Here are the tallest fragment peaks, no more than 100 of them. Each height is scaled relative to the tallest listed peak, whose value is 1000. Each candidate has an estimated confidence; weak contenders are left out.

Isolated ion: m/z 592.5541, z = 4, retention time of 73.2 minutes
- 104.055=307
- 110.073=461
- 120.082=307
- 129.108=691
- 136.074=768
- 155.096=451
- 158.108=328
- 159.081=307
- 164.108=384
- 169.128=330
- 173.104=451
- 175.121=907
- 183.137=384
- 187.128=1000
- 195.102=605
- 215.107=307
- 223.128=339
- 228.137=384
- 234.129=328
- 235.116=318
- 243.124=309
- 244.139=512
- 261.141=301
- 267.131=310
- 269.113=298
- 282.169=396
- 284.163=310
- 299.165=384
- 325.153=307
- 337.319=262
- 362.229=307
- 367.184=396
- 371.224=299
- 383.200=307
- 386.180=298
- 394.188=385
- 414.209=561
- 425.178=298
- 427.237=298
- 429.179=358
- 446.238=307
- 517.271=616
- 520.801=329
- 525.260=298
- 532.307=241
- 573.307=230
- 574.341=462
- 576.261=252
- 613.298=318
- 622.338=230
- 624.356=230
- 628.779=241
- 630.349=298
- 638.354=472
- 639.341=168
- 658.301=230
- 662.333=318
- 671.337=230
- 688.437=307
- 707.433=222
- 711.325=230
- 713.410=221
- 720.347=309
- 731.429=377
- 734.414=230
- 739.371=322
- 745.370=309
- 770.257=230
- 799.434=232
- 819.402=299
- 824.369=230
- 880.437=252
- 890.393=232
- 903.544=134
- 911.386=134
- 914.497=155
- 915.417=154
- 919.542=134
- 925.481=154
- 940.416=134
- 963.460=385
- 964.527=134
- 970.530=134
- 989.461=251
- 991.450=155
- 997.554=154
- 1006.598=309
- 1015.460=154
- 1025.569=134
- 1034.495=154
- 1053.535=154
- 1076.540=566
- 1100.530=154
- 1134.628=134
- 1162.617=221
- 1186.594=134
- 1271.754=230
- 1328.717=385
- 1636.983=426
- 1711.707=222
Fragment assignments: 175.121 -> y1+ +R, 446.238 -> y4+ +EAA, 517.271 -> y5+ +A, 630.349 -> y6+ +L, 745.370 -> y7+ +D, 1186.594 -> y12+, 1034.495 -> y20++, 215.107 -> y4-NH3++, 414.209 -> y8-NH3++, 110.073 -> Imm-H, 136.074 -> Imm-Y
Putative peptide: VSIPEANIHGYGLGDVDLAEAAR
Chance of being right: 90%
Molecular formula: C103H163N29O35; Monoisotopic mass: 2366.1866 Da; Mass error: +0.3 ppm; Share of listed intensity explained: 15%; Cleavages seen: 7 of 22; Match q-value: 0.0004; Protein match: 6-phosphogluconolactonase (pgl, Q8NQ61); Position in protein: 94-116; Protein's organism: Corynebacterium glutamicum; Precursor neutral mass: 2366.187 Da; Residues the ladder does not order: V1-I3, P4-Y11, G12-V16, E20-A22

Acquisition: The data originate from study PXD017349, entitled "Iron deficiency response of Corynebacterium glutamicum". Organism(s): Corynebacterium glutamicum ATCC 13032. The peptides result from digestion with trypsin. The data come from TripleTOF 6600.